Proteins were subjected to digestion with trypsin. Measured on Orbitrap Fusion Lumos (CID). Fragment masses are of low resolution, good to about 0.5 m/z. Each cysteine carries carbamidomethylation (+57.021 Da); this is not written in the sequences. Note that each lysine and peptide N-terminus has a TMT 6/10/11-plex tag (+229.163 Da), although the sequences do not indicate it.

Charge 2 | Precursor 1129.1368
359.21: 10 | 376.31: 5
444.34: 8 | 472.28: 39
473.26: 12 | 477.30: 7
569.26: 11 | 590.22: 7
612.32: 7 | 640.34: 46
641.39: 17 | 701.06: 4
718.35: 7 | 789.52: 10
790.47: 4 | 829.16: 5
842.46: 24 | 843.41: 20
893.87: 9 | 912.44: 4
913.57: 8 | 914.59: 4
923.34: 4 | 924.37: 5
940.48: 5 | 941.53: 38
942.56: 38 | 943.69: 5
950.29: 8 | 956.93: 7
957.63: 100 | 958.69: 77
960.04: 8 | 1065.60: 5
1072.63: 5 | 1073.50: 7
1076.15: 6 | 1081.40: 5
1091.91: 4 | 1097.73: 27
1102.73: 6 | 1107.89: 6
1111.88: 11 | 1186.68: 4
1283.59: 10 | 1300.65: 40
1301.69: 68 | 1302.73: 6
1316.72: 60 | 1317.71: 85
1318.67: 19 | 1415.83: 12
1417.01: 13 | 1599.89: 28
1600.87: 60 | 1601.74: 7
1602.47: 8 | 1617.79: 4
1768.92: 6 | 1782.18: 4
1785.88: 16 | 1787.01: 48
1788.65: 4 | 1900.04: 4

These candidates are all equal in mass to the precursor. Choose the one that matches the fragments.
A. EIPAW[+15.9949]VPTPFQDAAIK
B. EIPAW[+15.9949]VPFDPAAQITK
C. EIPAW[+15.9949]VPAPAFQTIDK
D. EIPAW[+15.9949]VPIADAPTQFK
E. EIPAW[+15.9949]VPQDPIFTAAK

The answer is B. Tally of matched b and y ions: 14 for A, 20 for B, 13 for C, 13 for D and 14 for E.

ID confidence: good, 90%
Fragment assignments: b1 = 359.21, y1 = 376.31, a2 = 444.34, b2 = 472.28, b2 13C = 473.26, y2 = 477.30, b3 = 569.26, a4 = 612.32, b4 = 640.34, b4 13C = 641.39, y4 = 718.35, y5 = 789.52, y5 13C = 790.47, b5 = 842.46, y14++ = 893.87, a6 = 913.57, y7-NH3 = 940.48, b6 = 941.53, y15++ = 950.29, y7 = 957.63, y7 13C = 958.69, y8 = 1072.63, b9-NH3 = 1283.59, b9 = 1300.65, y10 = 1316.72, y11 = 1415.83, y11 13C = 1417.01, y12-H2O = 1599.89, y12-NH3 = 1600.87, y12-NH3 13C = 1601.74, y12 = 1617.79, y14-NH3 = 1768.92, y14 = 1785.88